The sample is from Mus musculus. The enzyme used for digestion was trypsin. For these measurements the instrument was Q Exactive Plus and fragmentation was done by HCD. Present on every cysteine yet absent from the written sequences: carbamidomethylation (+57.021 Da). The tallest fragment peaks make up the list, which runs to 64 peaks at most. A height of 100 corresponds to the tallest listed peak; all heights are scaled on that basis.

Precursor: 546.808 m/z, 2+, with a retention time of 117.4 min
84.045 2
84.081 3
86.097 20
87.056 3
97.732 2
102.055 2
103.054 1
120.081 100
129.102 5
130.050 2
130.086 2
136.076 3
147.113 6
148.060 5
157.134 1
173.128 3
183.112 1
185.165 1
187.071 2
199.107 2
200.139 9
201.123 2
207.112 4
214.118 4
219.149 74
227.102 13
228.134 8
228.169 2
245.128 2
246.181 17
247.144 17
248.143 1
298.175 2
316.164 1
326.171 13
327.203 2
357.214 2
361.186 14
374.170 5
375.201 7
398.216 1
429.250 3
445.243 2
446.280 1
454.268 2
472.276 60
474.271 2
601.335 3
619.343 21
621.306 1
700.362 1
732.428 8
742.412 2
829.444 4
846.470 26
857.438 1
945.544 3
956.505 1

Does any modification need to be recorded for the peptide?
No, nothing to report.

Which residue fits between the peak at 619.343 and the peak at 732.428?
They sit 113.085 apart, and that matches leucine or isoleucine (L/I) (residue mass 113.084).

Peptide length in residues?
Its length is 9 residues.

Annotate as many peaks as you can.
- y1, 147.11
- y2, 246.18
- y4, 472.28
- y5, 619.34
- y6, 732.43
- y7, 846.47
- y8, 945.54
- b2, 247.14
- b3, 361.19
- b4, 474.27
- y1-18, 129.10
- y1-17, 130.09
- y2-18, 228.17
- y3-18, 357.21
- y4-18, 454.27
- y5-18, 601.34
- y7-17, 829.44
- a2, 219.15
- internal-PE-28, 199.11
- internal-NL-28, 200.14
- internal-VN, 214.12
- internal-PE, 227.10
- internal-NL, 228.13
- internal-FP, 245.13
- internal-PEV, 326.17
- internal-VNL, 327.20
- internal-FPE, 374.17
- internal-NLF, 375.20
- immonium E-18, 84.05
- immonium K-17, 84.08
- immonium L/I, 86.10
- immonium N, 87.06
- immonium E, 102.06
- immonium F, 120.08

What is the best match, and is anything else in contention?
FVNLFPEVK 99%